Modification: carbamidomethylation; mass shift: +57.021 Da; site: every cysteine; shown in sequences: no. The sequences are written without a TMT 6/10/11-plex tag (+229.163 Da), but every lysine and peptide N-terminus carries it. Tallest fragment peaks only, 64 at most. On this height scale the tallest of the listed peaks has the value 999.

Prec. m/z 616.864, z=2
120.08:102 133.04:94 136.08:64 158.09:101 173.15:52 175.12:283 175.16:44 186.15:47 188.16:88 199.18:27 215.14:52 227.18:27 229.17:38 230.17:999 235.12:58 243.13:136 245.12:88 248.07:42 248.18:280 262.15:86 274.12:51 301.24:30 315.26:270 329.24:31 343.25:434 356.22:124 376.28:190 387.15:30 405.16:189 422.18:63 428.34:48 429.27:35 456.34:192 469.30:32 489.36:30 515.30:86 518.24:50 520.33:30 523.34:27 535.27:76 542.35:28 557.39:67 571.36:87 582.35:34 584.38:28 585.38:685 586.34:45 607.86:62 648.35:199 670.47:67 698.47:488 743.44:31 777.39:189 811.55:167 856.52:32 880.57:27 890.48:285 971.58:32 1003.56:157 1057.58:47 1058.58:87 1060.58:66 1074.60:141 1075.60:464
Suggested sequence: LIEIICSR
Assignment confidence: 99%
Modified residues: only the fixed ones; Molecular formula: C51[13C]4H98N13[15N]O15S; Theoretical neutral mass: 1231.7161 Da; Intensity explained: 69%; Precursor neutral mass: 1231.713 Da; Peptide ends: one end was not made by the enzyme; Residues whose order the peaks leave open: none
Marked peaks: 230.17 -> intact tag, 585.38 -> b3, 698.47 -> b4, 343.25 -> b1, 890.48 -> y7, 175.12 -> y1, 315.26 -> a1, 648.35 -> y5, 456.34 -> b2, 405.16 -> y3-NH3, 777.39 -> y6, 811.55 -> b5, 243.13 -> internal IE, 356.22 -> internal IEI, 158.09 -> y1-NH3, 133.04 -> immonium C(cam), 245.12 -> y2-NH3, 262.15 -> y2, 535.27 -> y4, 670.47 -> a4, 557.39 -> a3, 422.18 -> y3, 607.86 -> prec-H2O++, 215.14 -> internal IE-CO, 274.12 -> internal IC, 518.24 -> y4-NH3, 428.34 -> a2, 248.07 -> internal CS, 469.30 -> internal IEII, 971.58 -> b6, 227.18 -> internal II, 199.18 -> internal II-CO

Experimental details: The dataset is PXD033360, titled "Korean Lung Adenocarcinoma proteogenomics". Organism(s): Homo sapiens. Recorded for this sample: material: lung tissue; clinical group: never-smoker lung adenocarcinoma without EGFR or ALK alteration; extract: tryptic peptides, high-pH reversed-phase fraction, global proteome; fraction: 20. enzyme=trypsin. Acquisition: HCD on Q Exactive.